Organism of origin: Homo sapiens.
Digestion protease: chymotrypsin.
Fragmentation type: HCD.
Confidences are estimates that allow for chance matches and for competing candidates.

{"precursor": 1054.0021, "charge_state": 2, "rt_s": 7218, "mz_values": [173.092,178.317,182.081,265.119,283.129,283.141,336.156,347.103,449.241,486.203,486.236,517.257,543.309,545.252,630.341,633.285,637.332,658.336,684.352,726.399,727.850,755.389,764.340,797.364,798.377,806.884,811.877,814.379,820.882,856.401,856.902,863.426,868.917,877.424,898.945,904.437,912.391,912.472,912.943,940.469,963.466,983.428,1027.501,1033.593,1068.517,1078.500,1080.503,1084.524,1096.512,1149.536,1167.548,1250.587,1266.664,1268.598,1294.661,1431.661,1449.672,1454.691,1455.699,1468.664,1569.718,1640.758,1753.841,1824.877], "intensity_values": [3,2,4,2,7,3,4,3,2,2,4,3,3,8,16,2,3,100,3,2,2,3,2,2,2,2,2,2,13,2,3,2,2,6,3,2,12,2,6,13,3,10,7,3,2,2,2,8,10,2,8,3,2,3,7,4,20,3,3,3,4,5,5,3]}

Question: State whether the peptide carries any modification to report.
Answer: Yes, the following: carbamidomethylation on C3 and carbamidomethylation on C13.

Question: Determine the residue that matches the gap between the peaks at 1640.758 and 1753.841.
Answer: It works out to 113.083, which fits leucine or isoleucine (L/I) (residue mass 113.084).

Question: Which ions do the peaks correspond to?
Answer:
182.081 y1
283.129 y2
1080.503 y10
1167.548 y11
1449.672 y14
545.252 b4
658.336 b5
755.389 b6
940.469 b8
1027.501 b9
1084.524 b10
1294.661 b12
1454.691 b13
727.850 b13 2+
1569.718 b14
1640.758 b15
820.882 b15 2+
1753.841 b16
877.424 b16 2+
1824.877 b17
912.943 b17 2+
963.466 b18 2+
265.119 y2-H2O
336.156 y3-H2O
449.241 y4-H2O
1149.536 y11-H2O
1431.661 y14-H2O
811.877 b15-H2O 2+
868.917 b16-NH3 2+
904.437 b17-NH3 2+
517.257 a4
630.341 a5
912.472 a8
1266.664 a12
173.092 AT internal
283.141 PGQ internal
347.103 C(+57.02)DA internal
486.203 PLC(+57.02)D internal
543.309 RC(+57.02)LL internal
1455.699 b13 isotope

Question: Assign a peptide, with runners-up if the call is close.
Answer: DRC(+57.02)LLPGQSGPLC(+57.02)DALATY - 99%